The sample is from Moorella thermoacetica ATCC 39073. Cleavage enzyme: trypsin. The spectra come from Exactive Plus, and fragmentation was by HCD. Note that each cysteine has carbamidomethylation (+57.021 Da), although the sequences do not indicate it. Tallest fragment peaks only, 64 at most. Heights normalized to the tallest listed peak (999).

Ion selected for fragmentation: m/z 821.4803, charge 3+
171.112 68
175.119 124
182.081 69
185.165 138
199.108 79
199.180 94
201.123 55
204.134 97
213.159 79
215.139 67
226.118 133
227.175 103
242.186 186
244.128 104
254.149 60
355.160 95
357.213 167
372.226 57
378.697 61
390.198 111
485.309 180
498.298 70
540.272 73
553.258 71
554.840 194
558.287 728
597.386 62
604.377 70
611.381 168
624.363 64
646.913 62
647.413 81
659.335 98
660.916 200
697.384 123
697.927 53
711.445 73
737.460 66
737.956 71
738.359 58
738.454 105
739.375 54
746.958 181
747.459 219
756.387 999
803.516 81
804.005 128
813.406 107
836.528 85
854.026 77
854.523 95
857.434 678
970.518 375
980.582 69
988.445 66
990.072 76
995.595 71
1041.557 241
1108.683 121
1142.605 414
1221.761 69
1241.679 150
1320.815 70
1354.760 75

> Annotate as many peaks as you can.
171.112 (internal TP-CO), 185.165 (internal LV-CO), 199.108 (internal TP), 199.180 (internal LI-CO), 201.123 (internal VT), 204.134 (y2), 213.159 (internal LV), 215.139 (internal IT), 226.118 (internal PAG), 227.175 (internal LI), 242.186 (b2), 244.128 (internal KD), 355.160 (internal PAGE), 357.213 (b3), 372.226 (internal KDK), 378.697 (y8++), 390.198 (y4), 485.309 (b4), 498.298 (b9++), 540.272 (y6-H2O), 553.258 (internal PTPAGE), 554.840 (b10++), 558.287 (y6), 611.381 (b11++), 659.335 (y7), 660.916 (b12++), 697.384 (b6), 711.445 (b13++), 737.956 (b14-H2O++), 738.454 (b14-NH3++), 746.958 (b14++), 747.459 (b14++ isotope), 756.387 (y8), 854.026 (b16++), 854.523 (b16++ isotope), 857.434 (y9), 970.518 (y10), 995.595 (b9), 1041.557 (y11), 1108.683 (b10), 1142.605 (y12), 1221.761 (b11), 1241.679 (y13), 1320.815 (b12), 1354.760 (y14)

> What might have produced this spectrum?
LKDKPDGKLILVTAITPTPAGEGK (99%)

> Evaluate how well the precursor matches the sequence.
Theoretical m/z 821.4791; mass error +1.4 ppm.

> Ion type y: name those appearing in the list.
y2, y4, y6, y7, y8, y9, y10, y11, y12, y13 and y14.

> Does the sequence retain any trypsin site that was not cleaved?
2, after K2 and K8.